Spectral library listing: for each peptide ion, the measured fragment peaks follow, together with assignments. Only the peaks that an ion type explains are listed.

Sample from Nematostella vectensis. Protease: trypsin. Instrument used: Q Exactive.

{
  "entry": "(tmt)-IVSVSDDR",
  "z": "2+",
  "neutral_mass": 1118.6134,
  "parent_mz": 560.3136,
  "mz": [112.087, 158.092, 175.118, 187.107, 203.066, 230.169, 272.134, 273.118, 290.145, 315.258, 318.092, 343.253, 388.145, 414.326, 442.321, 475.176, 492.203, 501.358, 511.342, 529.353, 551.307, 591.272, 600.427, 610.409, 628.420, 678.303, 697.440, 715.453, 777.370, 812.473, 830.479, 945.508],
  "ab": [9, 11, 81, 2, 2, 54, 2, 10, 100, 19, 2, 29, 2, 4, 20, 3, 2, 2, 4, 19, 5, 2, 4, 5, 11, 9, 1, 6, 17, 3, 37, 12],
  "ion": ["immonium R-NH3", "y1-NH3", "y1", "int VS", "int SD", "tag ion", "y2-H2O", "y2-NH3", "y2", "a1", "int SDD", "b1", "y3-NH3", "a2", "b2", "y4-NH3", "y4", "a3", "b3-H2O", "b3", "prec-H2O++", "y5", "a4", "b4-H2O", "b4", "y6", "b5-H2O", "b5", "y7", "b6-H2O", "b6", "b7"]
}
ID confidence: high

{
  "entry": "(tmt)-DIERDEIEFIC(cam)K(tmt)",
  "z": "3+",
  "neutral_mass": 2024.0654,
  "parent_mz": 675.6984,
  "mz": [102.055, 120.081, 133.043, 230.170, 345.196, 376.275, 458.280, 536.305, 587.322, 649.389, 726.395, 743.423, 796.457, 858.450, 959.498, 970.465, 987.492, 1038.584, 1083.549, 1100.576, 1167.625, 1201.624, 1212.593, 1229.618, 1348.691, 1376.685, 1438.751, 1461.774, 1489.769, 1649.802, 1680.878],
  "ab": [34, 49, 9, 88, 36, 46, 13, 10, 23, 60, 9, 15, 55, 62, 41, 52, 67, 18, 10, 17, 9, 29, 14, 100, 26, 65, 16, 20, 32, 10, 47],
  "ion": ["immonium E", "immonium F", "immonium C(cam)", "tag ion", "b1", "y1", "b2", "y2", "b3", "y3", "b4-NH3", "b4", "y4", "b5", "a6", "b6-NH3", "b6", "y6", "b7-NH3", "b7", "y7", "a8", "b8-NH3", "b8", "a9", "b9", "y9", "a10", "b10", "b11", "y11"]
}
ID confidence: high

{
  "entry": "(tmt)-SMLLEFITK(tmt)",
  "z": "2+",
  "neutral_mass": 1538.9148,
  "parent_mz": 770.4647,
  "mz": [120.081, 230.170, 317.201, 376.275, 477.323, 561.324, 674.407, 803.448, 866.509, 922.523, 950.524, 979.601],
  "ab": [31, 100, 24, 42, 16, 32, 22, 34, 20, 16, 16, 18],
  "ion": ["immonium F", "tag ion", "b1", "y1", "y2", "b3", "b4", "b5", "y5", "a6", "b6", "y6"]
}
ID confidence: high

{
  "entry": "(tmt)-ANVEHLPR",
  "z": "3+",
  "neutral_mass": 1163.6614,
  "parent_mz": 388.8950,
  "mz": [102.055, 110.071, 112.087, 158.091, 175.118, 223.155, 230.169, 249.097, 251.149, 254.160, 255.144, 267.108, 272.171, 273.211, 301.206, 385.254, 387.254, 415.249, 486.322, 514.317, 522.313, 615.364, 633.344, 643.359, 651.355, 752.422, 780.417],
  "ab": [36, 100, 5, 8, 50, 12, 12, 8, 14, 3, 21, 4, 56, 4, 20, 35, 9, 83, 28, 36, 57, 9, 6, 35, 9, 3, 14],
  "ion": ["immonium E", "immonium H", "immonium R-NH3", "y1-NH3", "y1", "int HL-CO", "tag ion", "int EH-H2O", "int HL", "y2-H2O", "y2-NH3", "int EH", "y2", "a1", "b1", "y3", "a2", "b2", "a3", "b3", "y4", "a4", "y5-H2O", "b4", "y5", "a5", "b5"]
}
ID confidence: high

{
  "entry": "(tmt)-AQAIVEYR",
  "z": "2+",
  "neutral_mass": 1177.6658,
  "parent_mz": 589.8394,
  "mz": [101.071, 102.055, 112.087, 136.075, 157.108, 158.092, 175.118, 200.102, 229.117, 230.169, 273.211, 301.206, 313.185, 320.171, 321.154, 338.181, 401.269, 429.264, 450.197, 467.223, 472.306, 500.301, 566.291, 585.389, 613.384, 679.375, 684.459, 712.452, 750.410, 813.500, 841.495, 878.468],
  "ab": [3, 8, 8, 31, 2, 20, 56, 3, 4, 60, 10, 19, 3, 2, 20, 100, 5, 19, 3, 2, 6, 47, 5, 8, 54, 5, 4, 31, 8, 6, 43, 13],
  "ion": ["immonium Q", "immonium E", "immonium R-NH3", "immonium Y", "y1-H2O", "y1-NH3", "y1", "int QA", "int VE", "tag ion", "a1", "b1", "int QAI", "y2-H2O", "y2-NH3", "y2", "a2", "b2", "y3-NH3", "y3", "a3", "b3", "y4", "a4", "b4", "y5", "a5", "b5", "y6", "a6", "b6", "y7"]
}
ID confidence: high

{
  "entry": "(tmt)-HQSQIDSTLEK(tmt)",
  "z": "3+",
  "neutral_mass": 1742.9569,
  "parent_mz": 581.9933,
  "mz": [101.071, 102.055, 110.071, 187.144, 197.128, 201.123, 215.138, 216.097, 229.118, 230.170, 339.233, 367.228, 376.275, 460.743, 467.292, 487.307, 495.287, 505.317, 554.324, 564.308, 618.401, 682.382, 692.366, 710.377, 719.448, 795.467, 806.480, 823.461, 921.461, 921.508, 938.487, 1007.509, 1025.523],
  "ab": [44, 7, 12, 11, 5, 5, 6, 9, 6, 57, 6, 41, 92, 4, 8, 12, 48, 98, 4, 32, 54, 30, 68, 100, 15, 12, 22, 20, 11, 22, 50, 10, 5],
  "ion": ["immonium Q", "immonium E", "immonium H", "int TL-CO", "int TL-H2O", "int ID-CO", "int TL", "int QS", "int ID", "tag ion", "a1", "b1", "y1", "b6-H2O++", "a2", "y2-H2O", "b2", "y2", "a3", "b3-H2O", "y3", "a4", "b4-H2O", "b4", "y4", "a5", "y5", "b5", "b6-NH3", "y6", "b6", "b7-H2O", "b7"]
}
ID confidence: high